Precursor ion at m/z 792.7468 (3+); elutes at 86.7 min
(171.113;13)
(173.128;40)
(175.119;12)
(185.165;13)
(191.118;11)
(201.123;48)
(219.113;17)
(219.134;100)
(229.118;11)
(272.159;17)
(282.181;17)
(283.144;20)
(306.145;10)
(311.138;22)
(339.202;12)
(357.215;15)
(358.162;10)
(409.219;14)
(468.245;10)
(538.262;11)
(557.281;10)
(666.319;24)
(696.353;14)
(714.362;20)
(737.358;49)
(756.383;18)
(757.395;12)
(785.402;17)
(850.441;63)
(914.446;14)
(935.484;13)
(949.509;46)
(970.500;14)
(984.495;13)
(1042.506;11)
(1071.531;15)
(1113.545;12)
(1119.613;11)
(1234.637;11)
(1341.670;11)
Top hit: LSVGLEDIEDLKADLEQAFASL
Confidence: good, 90%
Theoretical neutral mass: 2375.2108 Da
Share of listed intensity explained: 41%
Bond coverage: 6 of 21
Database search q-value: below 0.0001
From protein: O-acetylhomoserine sulfhydrylase (SAMN05192540_0407, A0A1H4JKG6)
Order not fixed by the main ion series: L1-S2, V3-G4, L5-D7, I8-D10, L11-A18, F19-A20, S21-L22
Annotated peaks: 219.134 = y_2 +SL, 201.123 = b_2 +LS, 357.215 = b_4 +VG, 714.362 = b_7 +LED, 1071.531 = b_10 +IED, 970.500 = b_18^2+, 272.159 = y_3-18, 282.181 = b_3-18, 339.202 = b_4-18, 696.353 = b_7-18, 173.128 = a_2, 306.145 = FAS internal, 358.162 = LED internal

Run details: Taxon: Maribacter sp. MAR_2009_72. Sample details: strain: MAR_2009_72 (DSM 29384); material: cells; medium: HaHa_100V with 0.3 g/L casamino acids; treatment: galactose; dose: 2 g/L; time: harvest at OD600 0.25. Cleavage enzyme: trypsin. Recorded with HCD fragmentation (instrument: Q Exactive HF).